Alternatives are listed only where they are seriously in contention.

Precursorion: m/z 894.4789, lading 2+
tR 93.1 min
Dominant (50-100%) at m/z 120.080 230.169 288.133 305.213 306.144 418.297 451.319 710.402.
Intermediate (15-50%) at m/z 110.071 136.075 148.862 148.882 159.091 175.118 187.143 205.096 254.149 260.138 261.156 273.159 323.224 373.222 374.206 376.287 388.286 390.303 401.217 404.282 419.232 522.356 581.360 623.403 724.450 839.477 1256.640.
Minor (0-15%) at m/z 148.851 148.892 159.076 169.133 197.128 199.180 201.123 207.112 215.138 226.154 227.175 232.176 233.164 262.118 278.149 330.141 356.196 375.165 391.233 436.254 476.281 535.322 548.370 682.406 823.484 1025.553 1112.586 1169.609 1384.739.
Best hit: FGTLLSGSWDTTAK(tmtpro) - near certain, 99%
PTMs: a TMTpro tag on K14
Elemental formula: C75[13C]7H127N17[15N]2O25
Precursor mass error: +0.4 ppm
Bonds covered: 12 of 13
Species: Mus musculus
Marked peaks: [(120.080, "imm. F"), (159.076, "int GT"), (159.091, "imm. W"), (187.143, "int TL-CO"), (197.128, "int TL-H2O"), (199.180, "int LL-CO"), (201.123, "int LS"), (205.096, "b2"), (215.138, "int TL"), (227.175, "int LL"), (278.149, "a3"), (288.133, "b3-H2O"), (305.213, "tag ion"), (306.144, "b3"), (391.233, "a4"), (401.217, "b4-H2O"), (419.232, "b4"), (451.319, "y1"), (522.356, "y2"), (623.403, "y3"), (724.450, "y4"), (839.477, "y5"), (1025.553, "y6"), (1112.586, "y7"), (1169.609, "y8"), (1256.640, "y9")]

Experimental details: The sample under study is from Mus musculus. Sample details: material: chondrocytes; extract: total protein (unenriched); fraction: 11. Proteins were proteolysed with trypsin. Measured on Orbitrap Fusion Lumos.